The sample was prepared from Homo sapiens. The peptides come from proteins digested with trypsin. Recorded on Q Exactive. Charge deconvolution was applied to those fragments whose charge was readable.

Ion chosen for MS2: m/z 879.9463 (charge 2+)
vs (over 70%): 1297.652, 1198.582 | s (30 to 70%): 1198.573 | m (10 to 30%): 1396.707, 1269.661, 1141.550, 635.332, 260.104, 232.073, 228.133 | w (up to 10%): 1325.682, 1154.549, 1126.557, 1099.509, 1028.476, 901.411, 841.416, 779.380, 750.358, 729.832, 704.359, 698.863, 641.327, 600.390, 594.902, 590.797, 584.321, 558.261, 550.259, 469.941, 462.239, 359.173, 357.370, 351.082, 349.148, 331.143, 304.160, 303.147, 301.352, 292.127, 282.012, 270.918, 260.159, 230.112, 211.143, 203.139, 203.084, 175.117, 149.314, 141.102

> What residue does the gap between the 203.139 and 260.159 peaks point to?
Measured gap 57.020 versus residue mass 57.021: a match to glycine (G).

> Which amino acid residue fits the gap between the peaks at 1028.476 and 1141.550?
The residue mass of leucine or isoleucine (L/I) is 113.084, which matches the gap of 113.074.

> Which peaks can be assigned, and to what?
203.084: internal VC | 203.139: y(2) | 228.133: b(2) | 232.073: internal CGA | 260.104: internal VCG | 260.159: y(3) | 331.143: internal VCGA | 359.173: internal GVVC | 462.239: y(5) | 584.321: b(5) | 590.797: b(11)-H2O²⁺ | 698.863: b(13)²⁺ | 750.358: b(14)²⁺ | 779.380: b(7)-NH3 | 1028.476: b(9) | 1141.550: b(10) | 1198.582: b(11) | 1269.661: a(12) | 1297.652: b(12) | 1396.707: b(13)

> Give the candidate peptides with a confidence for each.
VQAERPDTMLGVVCGAL
Confidence in the match: almost certain

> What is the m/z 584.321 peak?
m/z 584.321 is labelled b(5), which refers to the first 5 residues (VQAER), charge 1+.

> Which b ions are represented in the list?
b2, b5, b9, b10, b11, b12, b13 and b14.

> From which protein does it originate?
Acetyl-CoA carboxylase 1 (ACACA, Q13085), residues 621 to 637.

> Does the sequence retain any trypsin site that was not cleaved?
No, none.